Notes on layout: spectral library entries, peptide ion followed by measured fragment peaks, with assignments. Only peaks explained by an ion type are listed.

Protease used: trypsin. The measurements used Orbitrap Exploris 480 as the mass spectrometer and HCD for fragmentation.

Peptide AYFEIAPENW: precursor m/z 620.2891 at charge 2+
120.082 665 imm F
136.076 517 imm Y
159.092 534 imm W
199.108 107 PE-CO internal
205.098 444 y1
207.114 850 a2
227.105 338 PE internal
235.109 698 b2
249.125 170 FE-CO internal
277.120 551 FE internal
298.142 177 APE internal
302.116 323 y2-NH3
311.139 120 YF internal
319.142 552 y2
341.146 465 PEN internal
382.180 410 b3
390.205 263 FEI internal
461.244 208 FEIA internal
483.229 191 a4
511.222 549 b4
528.214 364 y4-NH3
545.238 999 y4
599.247 240 y5-NH3
616.275 400 y5
695.347 163 b6
How sure: very strong

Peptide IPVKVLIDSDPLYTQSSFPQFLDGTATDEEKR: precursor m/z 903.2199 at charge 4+
120.082 202 imm F
136.077 361 imm Y
175.121 86 y1
183.151 136 a2
211.146 234 b2
226.120 194 PQ internal
230.116 87 TQ internal
303.215 129 y2
438.311 103 b4
537.382 148 b5
540.820 205 b10++
589.351 284 b11++
601.301 187 PQFLD internal
645.896 130 b12++
650.463 239 b6
658.321 77 y5-H2O
727.411 82 b13++
763.558 136 b7
777.377 194 y6
794.889 79 y14-H2O++
803.893 999 y14++
848.415 130 y7
877.430 263 y15++
877.938 333 y15++ 13C
920.951 232 y16++
964.465 453 y17++
1006.485 453 y9
1019.508 91 y18-H2O++
1019.989 266 y18-NH3++
1028.498 350 y18++
1070.510 104 y19-NH3++
1079.022 473 y19++
1080.640 470 b10
1121.517 338 y10
1160.549 273 y20++
1217.598 113 y11-NH3
1234.613 216 y11
1290.756 277 b12
1381.665 185 y12
1606.790 235 y14
How sure: very strong